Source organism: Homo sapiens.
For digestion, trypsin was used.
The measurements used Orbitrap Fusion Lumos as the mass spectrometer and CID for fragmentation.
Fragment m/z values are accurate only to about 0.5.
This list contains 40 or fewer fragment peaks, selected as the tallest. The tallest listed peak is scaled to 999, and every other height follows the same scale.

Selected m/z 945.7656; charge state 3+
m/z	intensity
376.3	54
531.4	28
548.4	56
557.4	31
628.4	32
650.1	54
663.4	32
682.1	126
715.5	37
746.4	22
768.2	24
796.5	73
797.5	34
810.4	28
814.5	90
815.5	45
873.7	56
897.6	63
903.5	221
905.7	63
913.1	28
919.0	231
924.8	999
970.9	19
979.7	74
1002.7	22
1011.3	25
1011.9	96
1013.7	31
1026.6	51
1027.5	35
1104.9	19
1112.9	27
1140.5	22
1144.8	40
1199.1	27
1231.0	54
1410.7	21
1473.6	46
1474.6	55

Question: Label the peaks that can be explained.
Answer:
y1: 376.3
y3: 548.4
b3: 557.4
b4: 628.4
y4: 663.4
y10^2: 682.1
b5: 715.5
b6-18: 796.5
b6-18 isotope: 797.5
y5: 810.4
b6: 814.5
b6 isotope: 815.5
b17^2: 1013.7
b8: 1026.6
b8 isotope: 1027.5
b12: 1473.6

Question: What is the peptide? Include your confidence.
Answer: [+229.1629]-DLVASVPDM[+15.9949]QGDGEDNHM[+15.9949]DGDK[+229.1629]
Confidence: near certain
Other candidates: none in contention

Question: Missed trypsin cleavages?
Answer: Zero missed sites.